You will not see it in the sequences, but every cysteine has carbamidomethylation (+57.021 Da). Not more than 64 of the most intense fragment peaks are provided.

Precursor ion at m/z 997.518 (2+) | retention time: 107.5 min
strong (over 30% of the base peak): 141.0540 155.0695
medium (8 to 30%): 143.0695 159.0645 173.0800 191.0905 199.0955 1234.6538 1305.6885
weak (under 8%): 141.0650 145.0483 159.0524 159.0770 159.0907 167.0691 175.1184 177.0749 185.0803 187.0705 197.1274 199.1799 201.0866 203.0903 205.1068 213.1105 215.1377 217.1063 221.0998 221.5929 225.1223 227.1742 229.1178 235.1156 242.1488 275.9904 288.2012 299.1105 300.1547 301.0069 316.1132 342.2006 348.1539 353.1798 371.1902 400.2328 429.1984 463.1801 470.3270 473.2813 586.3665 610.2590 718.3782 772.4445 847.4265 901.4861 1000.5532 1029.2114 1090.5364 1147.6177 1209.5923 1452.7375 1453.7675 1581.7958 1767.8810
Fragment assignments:
175.1184	y(1)
288.2012	y(2)
473.2813	y(4)
586.3665	y(5)
772.4445	y(6)
901.4861	y(7)
1000.5532	y(8)
1147.6177	y(9)
1234.6538	y(10)
1305.6885	y(11)
1581.7958	y(13)
227.1742	b(2)
342.2006	b(3)
199.1799	a(2)
300.1547	internal LDA
316.1132	internal DAE
348.1539	internal AEF
429.1984	internal LDAE
463.1801	internal DAEF
159.0907	Imm-W
Rank 1: ILDAEFASFVEWLGQLR
Assignment confidence: almost certain, 99%
PTMs: none
Formula: C94H140N22O26
Calculated monoisotopic mass: 1993.0309 Da
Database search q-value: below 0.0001
Observed mass: 1993.021 Da

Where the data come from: In terms of species, the sample is from Nitrospira moscoviensis. Recorded for this sample: run type: fraction series; strain: M-1; genome: NZ_CP011801.1; material: cells; medium: NOB mineral salts medium with nitrite; setting: membrane bioreactor, steady state; extract: soluble protein fraction, high pH reversed-phase fractionated; fraction: high pH fraction 8. Proteolytic enzyme: trypsin. Acquisition was done on Q Exactive.